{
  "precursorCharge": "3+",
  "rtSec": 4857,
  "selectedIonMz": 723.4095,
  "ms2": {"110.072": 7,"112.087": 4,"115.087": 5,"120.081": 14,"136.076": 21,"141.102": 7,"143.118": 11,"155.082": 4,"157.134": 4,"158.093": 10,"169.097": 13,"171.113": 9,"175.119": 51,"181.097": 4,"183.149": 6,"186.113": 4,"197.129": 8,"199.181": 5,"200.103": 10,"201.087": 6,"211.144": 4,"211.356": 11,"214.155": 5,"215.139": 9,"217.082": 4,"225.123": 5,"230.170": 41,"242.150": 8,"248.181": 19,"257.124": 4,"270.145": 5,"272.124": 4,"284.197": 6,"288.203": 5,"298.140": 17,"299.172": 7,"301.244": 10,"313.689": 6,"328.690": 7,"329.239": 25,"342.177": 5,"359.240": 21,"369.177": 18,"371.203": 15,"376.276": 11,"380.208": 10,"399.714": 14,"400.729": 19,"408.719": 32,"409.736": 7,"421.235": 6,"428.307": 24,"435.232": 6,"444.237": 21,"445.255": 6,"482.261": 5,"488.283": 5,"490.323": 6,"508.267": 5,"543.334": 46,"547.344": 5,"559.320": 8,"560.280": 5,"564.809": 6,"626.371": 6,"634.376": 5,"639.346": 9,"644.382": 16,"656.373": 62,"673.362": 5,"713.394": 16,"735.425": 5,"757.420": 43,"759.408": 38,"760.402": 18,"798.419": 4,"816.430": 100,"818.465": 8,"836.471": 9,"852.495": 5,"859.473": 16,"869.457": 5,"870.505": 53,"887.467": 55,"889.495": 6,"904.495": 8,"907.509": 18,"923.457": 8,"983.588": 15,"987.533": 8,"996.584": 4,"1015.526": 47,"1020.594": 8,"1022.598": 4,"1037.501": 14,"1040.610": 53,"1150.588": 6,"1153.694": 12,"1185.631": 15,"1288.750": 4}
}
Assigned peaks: 112.09 imm. R-NH3 | 141.10 internal PA-CO | 143.12 internal LG-CO | 158.09 y1-NH3 | 169.10 internal PA | 171.11 internal LG | 175.12 y1 | 197.13 internal LT-H2O | 200.10 internal AQ | 201.09 internal AE | 214.16 internal QL-CO | 215.14 internal LT | 217.08 internal DT | 230.17 tag ion | 242.15 internal QL | 257.12 internal GAQ | 270.15 internal TPA | 272.12 internal AEA | 284.20 internal LGI | 288.20 y2 | 298.14 internal PAE | 299.17 internal QLG | 301.24 a1 | 328.69 y6 2+ | 329.24 b1 | 359.24 y3 | 369.18 internal PAEA | 428.31 b2 | 482.26 internal PAEAL | 488.28 y4 | 543.33 b3 | 559.32 y5 | 626.37 b4-H2O | 639.35 y6-NH3 | 644.38 b4 | 656.37 y6 | 757.42 y7 | 759.41 b5 | 798.42 b6-H2O | 816.43 b6 | 852.50 y8-H2O | 859.47 a7 | 869.46 b7-H2O | 870.51 y8 | 887.47 b7 | 983.59 y9 | 987.53 a8 | 1015.53 b8 | 1022.60 y10-H2O | 1040.61 y10 | 1153.69 y11 | 1185.63 b10
Candidate: (tmt)-VVDTDGAQLGILTPAEALR
How sure: confident
Not ruled out: none close
Calculated monoisotopic mass: 2167.2051 Da
Mass error: +0.7 ppm
Share of listed intensity explained: 69%
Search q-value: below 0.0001
Organism: Synechococcus elongatus
Observed mass: 2167.207 Da
Residues the ladder does not order: none

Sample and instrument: Sample from Synechococcus elongatus PCC 7942 = FACHB-805. Sample conditions: strain: PCC 7942. Digestion of the proteins employed trypsin. The experiment used Q Exactive HF as its mass spectrometer.